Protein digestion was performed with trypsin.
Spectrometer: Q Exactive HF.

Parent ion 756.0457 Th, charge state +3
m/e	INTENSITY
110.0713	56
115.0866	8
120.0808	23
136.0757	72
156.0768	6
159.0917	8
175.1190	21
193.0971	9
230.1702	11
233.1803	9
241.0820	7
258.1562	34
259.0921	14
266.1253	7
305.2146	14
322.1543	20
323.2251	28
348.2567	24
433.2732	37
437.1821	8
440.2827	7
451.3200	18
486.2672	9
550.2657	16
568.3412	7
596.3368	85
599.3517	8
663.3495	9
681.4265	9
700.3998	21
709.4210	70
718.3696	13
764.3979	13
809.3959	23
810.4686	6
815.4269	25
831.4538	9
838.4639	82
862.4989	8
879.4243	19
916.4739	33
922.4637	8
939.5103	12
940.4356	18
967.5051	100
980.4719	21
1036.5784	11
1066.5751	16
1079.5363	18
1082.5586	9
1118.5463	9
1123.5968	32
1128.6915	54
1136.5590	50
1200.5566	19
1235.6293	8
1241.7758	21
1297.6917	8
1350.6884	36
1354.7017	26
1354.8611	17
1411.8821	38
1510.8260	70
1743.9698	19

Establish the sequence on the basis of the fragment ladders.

Precursor at m/z 756.0457 and 3+, hence neutral mass 2265.115 Da.

The y-ion series, read from the C-terminus, with a start of 19.018 (water plus a proton):
y1 175.1190: +156.1012 = R
y2 322.1543: +147.0353 = M(+15.99)
y3 437.1821: +115.0278 = D
y4 550.2657: +113.0836 = L/I
y5 663.3495: +113.0838 = L/I
y6 764.3979: +101.0484 = T
y7 879.4243: +115.0264 = D
y8 980.4719: +101.0476 = T
y10 1200.5566: +220.0847 = a mass that would fit G + Y
From the last y ion to the whole peptide (MH+): 1065.57 = an open gap

The b series is read from the N-terminus and starts from a proton (1.007):
b1 433.2732: +432.2659 = Q with the terminal +304.21
b2 596.3368: +163.0636 = Y
b3 709.4210: +113.0842 = L/I
b4 838.4639: +129.0429 = E
b5 967.5051: +129.0412 = E
b6 1066.5751: +99.0700 = V
b7 1123.5968: +57.0217 = G

Given the precursor mass, the b ion at 1123.5968 and the y ion at 980.4719 break bonds that are 163.06 apart: Y

Matched peptide: (tmtpro)-QYLEEVGYTDTILDM(ox)R. Calculated mass: 2265.116 Da. Telling L from I takes more than these masses.

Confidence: 99%
Marked peaks: [(136.0757, "imm Y"), (175.1190, "y1"), (241.0820, "internal EE-H2O"), (258.1562, "y2-CH4SO"), (259.0921, "internal EE"), (305.2146, "tag ion"), (322.1543, "y2"), (433.2732, "b1"), (437.1821, "y3"), (486.2672, "y4-CH4SO"), (550.2657, "y4"), (568.3412, "a2"), (596.3368, "b2"), (599.3517, "y5-CH4SO"), (663.3495, "y5"), (681.4265, "a3"), (700.3998, "y6-CH4SO"), (709.4210, "b3"), (764.3979, "y6"), (810.4686, "a4"), (815.4269, "y7-CH4SO"), (838.4639, "b4"), (879.4243, "y7"), (916.4739, "y8-CH4SO"), (939.5103, "a5"), (967.5051, "b5"), (980.4719, "y8"), (1066.5751, "b6"), (1079.5363, "y9-CH4SO"), (1123.5968, "b7"), (1136.5590, "y10-CH4SO"), (1200.5566, "y10"), (1235.6293, "y11-CH4SO")]